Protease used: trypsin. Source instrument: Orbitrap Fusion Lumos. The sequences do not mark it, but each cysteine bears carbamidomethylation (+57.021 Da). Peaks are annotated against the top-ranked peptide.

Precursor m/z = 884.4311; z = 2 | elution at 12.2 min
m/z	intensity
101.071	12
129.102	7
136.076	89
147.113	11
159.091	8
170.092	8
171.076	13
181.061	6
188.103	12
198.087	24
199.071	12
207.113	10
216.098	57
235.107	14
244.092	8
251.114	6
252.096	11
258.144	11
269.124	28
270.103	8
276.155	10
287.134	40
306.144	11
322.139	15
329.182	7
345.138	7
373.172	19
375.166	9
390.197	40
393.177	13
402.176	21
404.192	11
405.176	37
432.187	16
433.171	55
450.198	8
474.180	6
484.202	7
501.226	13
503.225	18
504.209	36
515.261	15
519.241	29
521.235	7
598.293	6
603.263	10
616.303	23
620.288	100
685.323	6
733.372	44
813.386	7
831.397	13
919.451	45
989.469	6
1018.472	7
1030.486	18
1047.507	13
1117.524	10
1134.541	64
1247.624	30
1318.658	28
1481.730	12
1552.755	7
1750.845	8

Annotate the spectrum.
- 147.113: y1
- 276.155: y2
- 390.197: y3
- 519.241: y4
- 620.288: y5
- 733.372: y6
- 919.451: y7
- 1047.507: y8
- 1134.541: y9
- 1247.624: y10
- 1318.658: y11
- 1481.730: y12
- 1552.755: y13
- 216.098: b2
- 287.134: b3
- 450.198: b4
- 521.235: b5
- 129.102: y1-H2O
- 258.144: y2-H2O
- 373.172: y3-NH3
- 501.226: y4-H2O
- 603.263: y5-NH3
- 1030.486: y8-NH3
- 1117.524: y9-NH3
- 198.087: b2-H2O
- 199.071: b2-NH3
- 269.124: b3-H2O
- 432.187: b4-H2O
- 433.171: b4-NH3
- 503.225: b5-H2O
- 504.209: b5-NH3
- 616.303: b6-H2O
- 831.397: b8-H2O
- 101.071: a1
- 188.103: a2
- 207.113: int(AY-CO)
- 235.107: int(AY)
- 244.092: int(EN)
- 306.144: int(AYA)
- 322.139: int(SAY)
- 329.182: int(LSQ)
- 345.138: int(TEN)
- 393.177: int(SAYA)
- 402.176: int(SQW)
- 474.180: int(TENE)
- 515.261: int(LSQW)
- 136.076: Y immonium
- 159.091: W immonium

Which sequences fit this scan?
QSAYALSQWITENEK (confidence 99%)

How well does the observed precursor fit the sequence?
The computed m/z is 884.4310; the error is therefore +0.1 ppm.

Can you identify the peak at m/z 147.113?
The peak at m/z 147.113 belongs to y1, i.e. the last residue (K), charge 1+.

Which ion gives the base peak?
The identity of the m/z 620.288 peak is y5: the last 5 residues (TENEK), charge 1+.

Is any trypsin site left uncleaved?
No missed sites.